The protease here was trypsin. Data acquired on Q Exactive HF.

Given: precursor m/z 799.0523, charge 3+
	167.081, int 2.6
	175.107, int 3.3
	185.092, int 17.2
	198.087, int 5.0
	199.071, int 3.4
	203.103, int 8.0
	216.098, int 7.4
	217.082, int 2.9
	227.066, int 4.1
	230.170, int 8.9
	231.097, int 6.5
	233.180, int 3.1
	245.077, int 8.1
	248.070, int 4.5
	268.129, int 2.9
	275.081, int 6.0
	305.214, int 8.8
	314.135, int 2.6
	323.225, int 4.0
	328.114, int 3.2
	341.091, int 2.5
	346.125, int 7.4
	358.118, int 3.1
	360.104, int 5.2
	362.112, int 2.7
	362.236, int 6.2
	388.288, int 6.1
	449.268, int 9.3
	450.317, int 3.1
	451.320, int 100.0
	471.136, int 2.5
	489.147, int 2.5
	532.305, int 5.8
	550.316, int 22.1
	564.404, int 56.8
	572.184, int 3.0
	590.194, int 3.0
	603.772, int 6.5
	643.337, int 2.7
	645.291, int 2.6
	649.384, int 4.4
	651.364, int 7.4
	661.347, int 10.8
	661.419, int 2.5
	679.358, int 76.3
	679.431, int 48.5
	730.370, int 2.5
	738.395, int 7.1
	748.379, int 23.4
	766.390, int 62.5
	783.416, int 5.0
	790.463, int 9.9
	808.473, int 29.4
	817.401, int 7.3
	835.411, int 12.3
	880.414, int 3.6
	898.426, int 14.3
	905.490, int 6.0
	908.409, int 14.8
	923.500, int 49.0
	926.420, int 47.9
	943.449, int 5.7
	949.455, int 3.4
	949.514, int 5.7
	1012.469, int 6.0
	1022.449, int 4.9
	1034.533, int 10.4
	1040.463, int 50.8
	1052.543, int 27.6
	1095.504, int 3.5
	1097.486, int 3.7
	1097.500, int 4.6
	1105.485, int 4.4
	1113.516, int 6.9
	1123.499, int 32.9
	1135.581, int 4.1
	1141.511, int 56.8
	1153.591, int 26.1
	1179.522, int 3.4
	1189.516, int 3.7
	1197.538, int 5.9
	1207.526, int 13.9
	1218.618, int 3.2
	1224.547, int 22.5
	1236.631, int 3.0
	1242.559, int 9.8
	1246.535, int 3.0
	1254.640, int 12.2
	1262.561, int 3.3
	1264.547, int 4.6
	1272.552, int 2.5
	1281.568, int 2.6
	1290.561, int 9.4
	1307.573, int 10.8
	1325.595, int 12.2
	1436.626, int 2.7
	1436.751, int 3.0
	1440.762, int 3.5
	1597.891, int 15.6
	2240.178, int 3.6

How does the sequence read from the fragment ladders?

The precursor m/z of 799.0523 at charge 3+ translates to a neutral mass of 2394.135 Da.

y fragments, read from the C-terminus, starting with one water and one proton (19.018):
y1 451.320: +432.302 = K(+304.21)
y2 564.404: +113.084 = L/I
y3 679.431: +115.027 = D
y4 808.473: +129.042 = E
y5 923.500: +115.027 = D
y6 1052.543: +129.043 = E
y7 1153.591: +101.048 = T
y8 1254.640: +101.049 = T
Last y ion to MH+: 1140.50 = a gap that this step does not resolve

The b ladder begins at 1.007 (a proton) and is read from the N-terminus:
b1 362.236: +361.229 = G with the terminal +304.21
b2 449.268: +87.032 = S
b3 550.316: +101.048 = T
b4 679.358: +129.042 = E
b5 766.390: +87.032 = S
b6 926.420: +160.030 = C(+57.02)
b7 1040.463: +114.043 = N
b8 1141.511: +101.048 = T
b9 1242.559: +101.048 = T

[+304.2071]-GSTESC[+57.0215]NTTTEDEDLK[+304.2071], calculated mass 2394.135 Da, is the peptide that was matched. These steps cannot tell L from I.

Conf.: 0.99
Fragment matches:
internal-TT-CO 175.107
internal-TT-H2O 185.092
internal-NT-H2O 198.087
internal-ES-H2O 199.071
internal-TT 203.103
internal-NT 216.098
internal-ES 217.082
internal-ED-H2O 227.066
internal-TE 231.097
internal-ED 245.077
internal-SC[+57.0215] 248.070
internal-C[+57.0215]N 275.081
tag ion 305.214
internal-TED-H2O 328.114
internal-TED 346.125
internal-DED 360.104
internal-SC[+57.0215]N 362.112
b1 362.236
b2 449.268
y1 451.320
internal-EDED 489.147
b3-H2O 532.305
b3 550.316
y2 564.404
a4 651.364
b4-H2O 661.347
y3-H2O 661.419
b4 679.358
y3 679.431
a5 738.395
b5-H2O 748.379
b5 766.390
y4-H2O 790.463
y4 808.473
a6 898.426
y5-H2O 905.490
b6-H2O 908.409
y5 923.500
b6 926.420
a7 1012.469
b7-H2O 1022.449
y6-H2O 1034.533
b7 1040.463
y6 1052.543
a8 1113.516
b8-H2O 1123.499
y7-H2O 1135.581
b8 1141.511
y7 1153.591
b9-H2O 1224.547
y8-H2O 1236.631
b9 1242.559
y8 1254.640
b10-H2O 1325.595